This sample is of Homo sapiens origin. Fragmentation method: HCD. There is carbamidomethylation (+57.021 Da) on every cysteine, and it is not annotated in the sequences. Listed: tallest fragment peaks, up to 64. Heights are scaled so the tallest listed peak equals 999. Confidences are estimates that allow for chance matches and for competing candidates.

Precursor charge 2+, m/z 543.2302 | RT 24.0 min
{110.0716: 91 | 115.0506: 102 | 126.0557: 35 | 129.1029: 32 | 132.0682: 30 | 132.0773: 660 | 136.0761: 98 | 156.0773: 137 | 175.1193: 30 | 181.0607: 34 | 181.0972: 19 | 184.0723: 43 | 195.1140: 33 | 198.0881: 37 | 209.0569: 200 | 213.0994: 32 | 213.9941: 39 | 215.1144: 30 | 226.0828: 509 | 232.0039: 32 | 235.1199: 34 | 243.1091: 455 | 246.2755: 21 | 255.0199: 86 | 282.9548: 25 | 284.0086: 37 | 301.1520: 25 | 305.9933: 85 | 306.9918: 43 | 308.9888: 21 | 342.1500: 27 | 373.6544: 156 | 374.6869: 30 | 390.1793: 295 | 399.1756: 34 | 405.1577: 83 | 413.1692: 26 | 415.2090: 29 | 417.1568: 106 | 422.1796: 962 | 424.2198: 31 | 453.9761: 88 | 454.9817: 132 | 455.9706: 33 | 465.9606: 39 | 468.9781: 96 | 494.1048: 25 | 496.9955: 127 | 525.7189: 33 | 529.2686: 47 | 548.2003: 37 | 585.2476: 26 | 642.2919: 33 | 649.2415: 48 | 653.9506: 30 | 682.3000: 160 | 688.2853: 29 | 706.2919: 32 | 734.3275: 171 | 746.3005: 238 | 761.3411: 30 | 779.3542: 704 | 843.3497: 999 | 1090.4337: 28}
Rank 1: NQPPTMGM[+15.9949]GH (prob. 0.95)
Formula: C43H68N14O15S2; Theoretical neutral mass: 1084.4430 Da; Precursor error: +2.6 ppm; Bonds covered: 7 of 9; From protein: Protein cordon-bleu (COBL, O75128); Residues: 834-843; Taxon: Homo sapiens; Neutral mass: 1084.446 Da; Order taken from the database: N1-Q2, G7-M8
What each peak is: 110.0716 -> Imm-H | 156.0773 -> y1 | 195.1140 -> internal PP | 213.0994 -> y2 | 215.1144 -> a2 | 226.0828 -> b2-NH3 | 243.1091 -> b2 | 373.6544 -> y7++ | 390.1793 -> y8-CH4SO++ | 413.1692 -> y8-H2O++ | 417.1568 -> y4 | 422.1796 -> y8++ | 424.2198 -> internal QPPT | 548.2003 -> y5 | 585.2476 -> y6-CH4SO | 649.2415 -> y6 | 682.3000 -> y7-CH4SO | 746.3005 -> y7 | 779.3542 -> y8-CH4SO | 843.3497 -> y8